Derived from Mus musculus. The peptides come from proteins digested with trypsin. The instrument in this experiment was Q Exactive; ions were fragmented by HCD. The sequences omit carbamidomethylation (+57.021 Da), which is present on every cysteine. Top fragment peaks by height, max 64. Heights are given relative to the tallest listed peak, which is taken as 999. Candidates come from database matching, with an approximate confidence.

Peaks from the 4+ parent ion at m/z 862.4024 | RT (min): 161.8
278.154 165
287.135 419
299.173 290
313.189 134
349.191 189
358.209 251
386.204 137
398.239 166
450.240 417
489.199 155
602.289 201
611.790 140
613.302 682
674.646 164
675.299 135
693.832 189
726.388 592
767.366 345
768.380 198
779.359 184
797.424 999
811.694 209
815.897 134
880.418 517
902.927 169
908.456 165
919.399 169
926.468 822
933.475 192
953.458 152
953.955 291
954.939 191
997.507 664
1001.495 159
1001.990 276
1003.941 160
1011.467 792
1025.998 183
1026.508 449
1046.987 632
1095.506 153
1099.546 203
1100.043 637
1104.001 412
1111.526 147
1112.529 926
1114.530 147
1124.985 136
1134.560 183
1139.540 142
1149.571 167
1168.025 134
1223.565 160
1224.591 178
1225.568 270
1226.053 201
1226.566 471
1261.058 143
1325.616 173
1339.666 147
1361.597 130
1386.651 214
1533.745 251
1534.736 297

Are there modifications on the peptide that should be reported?
No, nothing to report.

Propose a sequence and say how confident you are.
{"IAQGAMYRGSVHDFPEFDANQDAEALYTAMK": "confident"}

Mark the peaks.
278.154	y2
313.189	b3
349.191	y3
450.240	y4
489.199	int DFPE
611.790	y11-H2O^2
613.302	y5
674.646	b18^3
693.832	b13^2
726.388	y6
767.366	b14^2
797.424	y7
815.897	b15^2
880.418	b16^2
908.456	y8-H2O
926.468	y8
953.955	b17^2
997.507	y9
1011.467	b18^2
1046.987	b19^2
1095.506	y10-NH3
1104.001	b20^2
1112.529	y10
1134.560	b11
1168.025	b21^2
1223.565	y11-NH3
1225.568	b22^2
1261.058	b23^2
1386.651	b13
1533.745	b14
1534.736	b14 13C

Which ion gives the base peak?
What appears at m/z 797.424 is y7, namely the last 7 residues (ALYTAMK), charge 1+.

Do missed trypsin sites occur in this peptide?
1 altogether: after R8.

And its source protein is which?
Annexin A6 (Anxa6, P14824), residues 4 to 34 (other genes whose proteins hold it: 1).